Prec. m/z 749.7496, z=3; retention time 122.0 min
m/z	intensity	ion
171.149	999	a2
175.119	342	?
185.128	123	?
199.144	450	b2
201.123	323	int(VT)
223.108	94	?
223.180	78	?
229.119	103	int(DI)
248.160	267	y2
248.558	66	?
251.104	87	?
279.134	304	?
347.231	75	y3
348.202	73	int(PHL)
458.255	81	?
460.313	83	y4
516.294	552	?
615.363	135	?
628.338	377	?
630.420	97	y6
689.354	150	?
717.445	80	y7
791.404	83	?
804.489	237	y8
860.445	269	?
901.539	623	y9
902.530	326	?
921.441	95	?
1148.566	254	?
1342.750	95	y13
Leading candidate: VVSNSAPHLVDINPSSGLLVTK (fairly high, 90%)
Chemical formula: C99H167N27O32
Mass error: -0.0 ppm
Intensity explained: 51%
Bonds covered: 9 of 21
Protein match: Protocadherin-19 (Pcdh19, Q80TF3)
Location: 63-84
Neutral mass: 2246.227 Da

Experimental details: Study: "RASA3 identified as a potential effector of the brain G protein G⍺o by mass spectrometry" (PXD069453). The specimen is from Mus musculus. Conditions of this sample: material: whole brain lysate immunoprecipitate; treatment: anti-Gαo IP, GDP; dose: 100 µM nucleotide; extract: gel plug in-gel tryptic digest. The digesting enzyme was trypsin. Spectra were acquired on Q Exactive Plus.